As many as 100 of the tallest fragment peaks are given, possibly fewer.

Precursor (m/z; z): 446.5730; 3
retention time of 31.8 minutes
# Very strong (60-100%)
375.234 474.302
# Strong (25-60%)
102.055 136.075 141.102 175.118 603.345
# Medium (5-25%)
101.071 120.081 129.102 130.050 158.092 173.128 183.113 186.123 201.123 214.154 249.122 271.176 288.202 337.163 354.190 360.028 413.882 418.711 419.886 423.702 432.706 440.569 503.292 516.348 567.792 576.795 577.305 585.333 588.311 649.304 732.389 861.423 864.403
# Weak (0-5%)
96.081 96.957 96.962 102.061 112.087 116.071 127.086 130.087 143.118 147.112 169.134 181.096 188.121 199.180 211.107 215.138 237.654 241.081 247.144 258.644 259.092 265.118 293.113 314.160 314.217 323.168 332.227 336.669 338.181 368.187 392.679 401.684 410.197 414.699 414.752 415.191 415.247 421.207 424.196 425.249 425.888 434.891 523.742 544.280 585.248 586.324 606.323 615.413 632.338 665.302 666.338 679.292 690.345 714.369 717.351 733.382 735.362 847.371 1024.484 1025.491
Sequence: [Carbamidomethyl]-KKYEEEVSLR
Confidence in the match: 0.60
Could also be: K[Carbamidomethyl]KYEEEVSLR, 0.25
Same sequence; the site is what is uncertain.
Identified fragments, assuming the first: 375.234 [y3] | 474.302 [y4] | 175.118 [y1] | 136.075 [imm(Y)] | 102.055 [imm(E)] | 603.345 [y5] | 288.202 [y2] | 186.123 [b1] | 440.569 [prec-H2O^3+] | 576.795 [y9^2+] | 732.389 [y6] | 173.128 [internal SL-CO] | 864.403 [b6] | 432.706 [b6^2+] | 585.333 [y5-H2O] | 201.123 [internal SL] | 861.423 [y7] | 158.092 [y1-NH3] | 588.311 [b4-H2O] | 567.792 [y9-H2O^2+] | 183.113 [internal SL-H2O] | 271.176 [y2-NH3] | 423.702 [b6-H2O^2+] | 293.113 [internal YE] | 735.362 [b5] | 265.118 [internal YE-CO] | 606.323 [b4] | 259.092 [internal EE] | 188.121 [y3^2+] | 847.371 [b6-NH3] | 237.654 [y4^2+] | 314.217 [b2] | 368.187 [b5^2+] | 421.207 [internal KYE] | 241.081 [internal EE-H2O] | 112.087 [imm(R-NH3)] | 714.369 [y6-H2O] | 424.196 [b6-NH3^2+] | 1024.484 [y8] | 717.351 [b5-H2O] | 586.324 [y5-NH3]

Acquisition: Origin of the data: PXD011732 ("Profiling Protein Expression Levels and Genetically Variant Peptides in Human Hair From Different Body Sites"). Material from Homo sapiens was analysed. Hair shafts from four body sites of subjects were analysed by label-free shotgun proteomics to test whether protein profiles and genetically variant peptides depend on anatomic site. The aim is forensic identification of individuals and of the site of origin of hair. Proteins were digested with trypsin. Instrument and fragmentation method: Q Exactive, HCD.